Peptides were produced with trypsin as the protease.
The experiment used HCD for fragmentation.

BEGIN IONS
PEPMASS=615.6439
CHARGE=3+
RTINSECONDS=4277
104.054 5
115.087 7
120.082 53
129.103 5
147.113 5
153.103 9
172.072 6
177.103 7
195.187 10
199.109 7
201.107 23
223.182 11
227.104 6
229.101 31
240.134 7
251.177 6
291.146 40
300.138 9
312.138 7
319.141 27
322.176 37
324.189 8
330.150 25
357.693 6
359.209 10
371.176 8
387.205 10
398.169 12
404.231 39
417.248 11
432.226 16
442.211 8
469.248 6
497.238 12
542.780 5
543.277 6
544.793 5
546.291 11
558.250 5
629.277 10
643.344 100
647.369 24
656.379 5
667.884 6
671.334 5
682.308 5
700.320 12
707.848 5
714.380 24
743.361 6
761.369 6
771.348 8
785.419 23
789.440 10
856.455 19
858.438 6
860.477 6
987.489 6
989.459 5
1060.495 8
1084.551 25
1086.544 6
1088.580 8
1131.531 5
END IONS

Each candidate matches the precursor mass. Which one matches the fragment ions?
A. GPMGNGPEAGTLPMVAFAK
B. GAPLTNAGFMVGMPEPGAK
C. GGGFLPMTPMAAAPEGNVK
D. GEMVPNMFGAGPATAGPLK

C, peptide GGGFLPMTPMAAAPEGNVK. Matched fragment ions of the b and y series: 1 for A, 1 for B, 19 for C and 1 for D.

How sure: 99%
Annotated peaks: 104.054 [immonium M], 120.082 [immonium F], 129.103 [y1-H2O], 147.113 [y1], 172.072 [b3], 199.109 [internal TP], 201.107 [internal PM-CO], 227.104 [internal PE], 229.101 [internal PM], 240.134 [internal AAP], 291.146 [a4], 300.138 [internal PMA], 312.138 [internal PMT-H2O], 319.141 [b4], 322.176 [y6^2+], 330.150 [internal PMT], 357.693 [y7^2+], 371.176 [internal PMAA], 398.169 [internal PEGN], 404.231 [a5], 417.248 [y4], 432.226 [b5], 442.211 [internal PMAAA], 497.238 [internal PEGNV], 542.780 [y11^2+], 543.277 [y11^2+ isotope], 546.291 [y5], 629.277 [internal PMTPMA], 643.344 [y6], 714.380 [y7], 743.361 [b8-H2O], 761.369 [b8], 785.419 [y8], 856.455 [y9], 987.489 [y10], 989.459 [b10], 1060.495 [b11], 1084.551 [y11], 1131.531 [b12]